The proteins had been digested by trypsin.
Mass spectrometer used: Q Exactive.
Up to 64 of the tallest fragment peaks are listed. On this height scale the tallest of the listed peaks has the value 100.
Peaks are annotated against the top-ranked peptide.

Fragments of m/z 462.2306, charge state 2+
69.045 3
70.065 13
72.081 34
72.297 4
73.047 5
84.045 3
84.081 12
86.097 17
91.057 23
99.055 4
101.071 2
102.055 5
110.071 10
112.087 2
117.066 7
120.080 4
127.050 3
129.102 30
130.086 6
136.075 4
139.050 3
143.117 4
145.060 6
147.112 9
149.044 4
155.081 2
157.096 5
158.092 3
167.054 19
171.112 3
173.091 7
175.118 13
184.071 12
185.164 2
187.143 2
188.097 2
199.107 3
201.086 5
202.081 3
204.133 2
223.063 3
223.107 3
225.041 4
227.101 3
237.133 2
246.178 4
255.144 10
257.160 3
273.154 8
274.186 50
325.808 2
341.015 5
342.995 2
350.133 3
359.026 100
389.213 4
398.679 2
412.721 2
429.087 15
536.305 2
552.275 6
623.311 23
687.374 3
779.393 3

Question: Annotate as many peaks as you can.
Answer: 72.081 immonium V | 112.087 immonium R-NH3 | 117.066 a2+ | 127.050 b2-H2O+ | 136.075 immonium Y | 145.060 b2+ | 158.092 y1-NH3+ | 175.118 y1+ | 184.071 b3-H2O+ | 202.081 b3+ | 257.160 y2-NH3+ | 274.186 y2+ | 350.133 int(AYD) | 389.213 y3+ | 552.275 y4+ | 623.311 y5+ | 779.393 y7+

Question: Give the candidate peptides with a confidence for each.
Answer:
#1 GSGVAYDVR | secure, 99%

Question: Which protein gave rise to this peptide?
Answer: NADH-quinone oxidoreductase, subunits C and D (nuoCD, A0A0K2G8R0), residues 415 to 423.